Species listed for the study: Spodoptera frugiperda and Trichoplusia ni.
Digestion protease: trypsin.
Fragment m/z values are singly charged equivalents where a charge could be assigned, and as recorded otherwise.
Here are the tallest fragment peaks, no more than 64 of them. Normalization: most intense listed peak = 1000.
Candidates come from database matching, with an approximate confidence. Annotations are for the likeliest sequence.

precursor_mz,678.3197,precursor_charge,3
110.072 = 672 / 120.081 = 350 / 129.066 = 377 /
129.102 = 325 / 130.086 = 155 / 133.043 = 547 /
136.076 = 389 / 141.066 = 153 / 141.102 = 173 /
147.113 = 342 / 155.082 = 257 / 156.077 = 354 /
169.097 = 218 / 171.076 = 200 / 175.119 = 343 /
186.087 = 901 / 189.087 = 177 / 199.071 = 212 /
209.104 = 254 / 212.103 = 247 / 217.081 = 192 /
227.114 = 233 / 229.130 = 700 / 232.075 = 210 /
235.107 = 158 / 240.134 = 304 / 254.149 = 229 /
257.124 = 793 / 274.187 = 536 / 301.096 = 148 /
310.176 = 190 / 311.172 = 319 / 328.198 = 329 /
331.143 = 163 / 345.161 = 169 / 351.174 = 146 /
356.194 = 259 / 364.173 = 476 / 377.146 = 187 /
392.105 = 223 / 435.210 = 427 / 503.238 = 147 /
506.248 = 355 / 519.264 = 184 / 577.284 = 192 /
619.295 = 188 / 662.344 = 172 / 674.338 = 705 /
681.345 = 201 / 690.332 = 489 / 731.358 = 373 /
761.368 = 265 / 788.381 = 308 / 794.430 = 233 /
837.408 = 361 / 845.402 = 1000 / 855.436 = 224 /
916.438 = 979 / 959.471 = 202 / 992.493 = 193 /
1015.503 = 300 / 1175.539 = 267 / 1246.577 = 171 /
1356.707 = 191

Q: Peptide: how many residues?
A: A total of 23 residues.

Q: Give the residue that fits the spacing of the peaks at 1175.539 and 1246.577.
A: Spacing 71.038 -> alanine (A), residue mass 71.037.

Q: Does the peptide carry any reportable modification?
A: Yes. The peptide carries the following: carbamidomethylation on C9 and carbamidomethylation on C11.

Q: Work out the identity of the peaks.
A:
m/z 156.077: y1 +H
m/z 227.114: y2 +A
m/z 364.173: y3 +H
m/z 435.210: y4 +A
m/z 506.248: y5 +A
m/z 577.284: y6 +A
m/z 674.338: y7 +P
m/z 731.358: y8 +G
m/z 788.381: y9 +G
m/z 845.402: y10 +G
m/z 916.438: y11 +A
m/z 1015.503: y12 +V
m/z 1175.539: y13 +C(+57.02)
m/z 1246.577: y14 +A
m/z 129.066: b2 +GA
m/z 186.087: b3 +G
m/z 257.124: b4 +A
m/z 356.194: b5 +V
m/z 209.104: y2-H2O
m/z 229.130: a4
m/z 328.198: a5
m/z 141.102: int PA-CO
m/z 155.082: int GP
m/z 169.097: int PA
m/z 212.103: int GGP
m/z 232.075: int C(+57.02)A
m/z 240.134: int PAA
m/z 311.172: int PAAA
m/z 331.143: int AC(+57.02)V
m/z 345.161: int ALC(+57.02)
m/z 392.105: int C(+57.02)AC(+57.02)
m/z 519.264: int PAAAHA
m/z 110.072: imm H
m/z 133.043: imm C(cam)

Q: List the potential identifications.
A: GAGAVSALC(+57.02)AC(+57.02)VAGGGPAAAHAH
Certainty: secure

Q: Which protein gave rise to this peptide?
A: Baculoviral IAP repeat-containing protein 6 isoform X1 (LOC118275459, A0A9R0DQ71, Spodoptera frugiperda), residues 3011 to 3033; number of other genes with the same peptide: 1.

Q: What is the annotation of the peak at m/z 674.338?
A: The ion observed at m/z 674.338 is y7. It represents the last 7 residues (PAAAHAH), charge 1+.

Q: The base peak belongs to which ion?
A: Ion y10 is the peak at m/z 845.402: the last 10 residues (GGGPAAAHAH), charge 1+.